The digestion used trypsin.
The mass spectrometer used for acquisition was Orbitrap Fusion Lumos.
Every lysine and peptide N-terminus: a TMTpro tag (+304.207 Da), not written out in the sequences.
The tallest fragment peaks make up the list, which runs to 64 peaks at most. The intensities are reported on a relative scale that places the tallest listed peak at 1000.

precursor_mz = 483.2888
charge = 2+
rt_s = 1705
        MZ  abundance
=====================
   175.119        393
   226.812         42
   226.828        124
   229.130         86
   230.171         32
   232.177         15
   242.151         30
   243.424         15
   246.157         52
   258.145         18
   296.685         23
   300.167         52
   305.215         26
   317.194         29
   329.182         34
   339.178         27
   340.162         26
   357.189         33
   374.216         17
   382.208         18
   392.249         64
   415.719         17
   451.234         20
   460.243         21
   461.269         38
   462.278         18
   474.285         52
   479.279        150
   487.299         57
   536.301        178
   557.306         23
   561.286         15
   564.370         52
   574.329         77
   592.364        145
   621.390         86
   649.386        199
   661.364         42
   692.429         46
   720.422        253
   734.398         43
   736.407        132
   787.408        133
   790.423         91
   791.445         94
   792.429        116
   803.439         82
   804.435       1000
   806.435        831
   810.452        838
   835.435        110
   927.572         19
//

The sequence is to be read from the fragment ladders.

At charge 2+, a precursor m/z of 483.2888 gives a neutral mass of 964.563 Da.

From the C-terminus, the y series, with water plus one proton (19.018) as its origin:
y1 175.119: +156.101 = R
y2 246.157: +71.038 = A
y3 317.194: +71.037 = A
y5 487.299: +170.105 = a gap that could be A + V, or G + L/I
y6 574.329: +87.030 = S
Gap between the last y ion and the whole peptide (MH+): 391.24 = S with the terminal +304.21

The b ladder begins at 1.007 (a proton) and is read from the N-terminus:
b1 392.249: +391.242 = S with the terminal +304.21
b2 479.279: +87.030 = S
b3 536.301: +57.022 = G
b4 649.386: +113.085 = L/I
b5 720.422: +71.036 = A
How far from the last b ion to MH+ minus water? 227.14 = a gap that could be A + R, or L/I + N, or Q + V

This spectrum was matched to SSGIAAR, which has a computed mass of 964.563 Da. Telling L from I takes more than these masses.

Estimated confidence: 99%
Ion assignments: {"175.119": "y1", "246.157": "y2", "317.194": "y3", "487.299": "y5", "574.329": "y6", "392.249": "b1", "479.279": "b2", "536.301": "b3", "649.386": "b4", "720.422": "b5", "229.130": "y2-NH3", "300.167": "y3-NH3", "557.306": "y6-NH3", "461.269": "b2-H2O", "621.390": "a4", "692.429": "a5", "474.285": "parent-H2O++", "242.151": "internal GIA", "258.145": "internal SGI", "329.182": "internal SGIA", "305.215": "whole tag"}